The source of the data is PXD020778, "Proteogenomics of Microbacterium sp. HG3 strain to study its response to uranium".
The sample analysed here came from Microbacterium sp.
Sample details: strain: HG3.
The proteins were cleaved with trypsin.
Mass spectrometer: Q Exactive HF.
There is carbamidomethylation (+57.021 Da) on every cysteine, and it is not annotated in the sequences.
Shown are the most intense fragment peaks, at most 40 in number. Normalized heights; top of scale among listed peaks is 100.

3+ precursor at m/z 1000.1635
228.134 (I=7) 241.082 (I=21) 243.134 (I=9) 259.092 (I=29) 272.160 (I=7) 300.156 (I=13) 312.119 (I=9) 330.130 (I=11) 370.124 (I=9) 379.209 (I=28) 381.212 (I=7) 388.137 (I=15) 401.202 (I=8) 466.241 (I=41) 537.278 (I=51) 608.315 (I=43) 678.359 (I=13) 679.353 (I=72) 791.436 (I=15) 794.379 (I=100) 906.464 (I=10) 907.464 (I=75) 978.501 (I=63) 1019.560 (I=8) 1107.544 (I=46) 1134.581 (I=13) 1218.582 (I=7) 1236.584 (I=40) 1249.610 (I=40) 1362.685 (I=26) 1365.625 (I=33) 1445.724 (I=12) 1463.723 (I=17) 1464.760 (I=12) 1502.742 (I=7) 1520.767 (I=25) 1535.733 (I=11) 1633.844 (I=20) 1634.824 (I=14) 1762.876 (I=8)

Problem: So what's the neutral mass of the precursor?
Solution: 2997.469 Da. Working: subtract the proton mass 1.00728 from the m/z, then multiply by 3.

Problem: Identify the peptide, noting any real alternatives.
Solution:
  AAIDAVHIDLDDLTGLEEEAIDAAASGFR - 0.99

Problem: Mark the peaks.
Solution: 241.082 is internal-EE-H2O | 243.134 is internal-LE | 259.092 is internal-EE | 272.160 is internal-LTG | 300.156 is internal-AID | 312.119 is internal-EEA-H2O | 330.130 is internal-EEA | 370.124 is internal-EEE-H2O | 379.209 is y3 | 388.137 is internal-EEE | 401.202 is internal-TGLE | 466.241 is y4 | 537.278 is y5 | 608.315 is y6 | 678.359 is b7 | 679.353 is y7 | 791.436 is b8 | 794.379 is y8 | 906.464 is b9 | 907.464 is y9 | 978.501 is y10 | 1019.560 is b10 | 1107.544 is y11 | 1134.581 is b11 | 1218.582 is y12-H2O | 1236.584 is y12 | 1249.610 is b12 | 1362.685 is b13 | 1365.625 is y13 | 1445.724 is b14-H2O | 1502.742 is b15-H2O | 1520.767 is b15 | 1535.733 is y15 | 1633.844 is b16 | 1762.876 is b17

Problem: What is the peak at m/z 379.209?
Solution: At m/z 379.209 the ion is y3, which denotes the last 3 residues (GFR), charge 1+.

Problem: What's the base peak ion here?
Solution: m/z 794.379 is labelled y8, which refers to the last 8 residues (DAAASGFR), charge 1+.

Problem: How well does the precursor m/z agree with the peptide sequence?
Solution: The calculated m/z equals 1000.1595; accordingly, the error equals +4.0 ppm.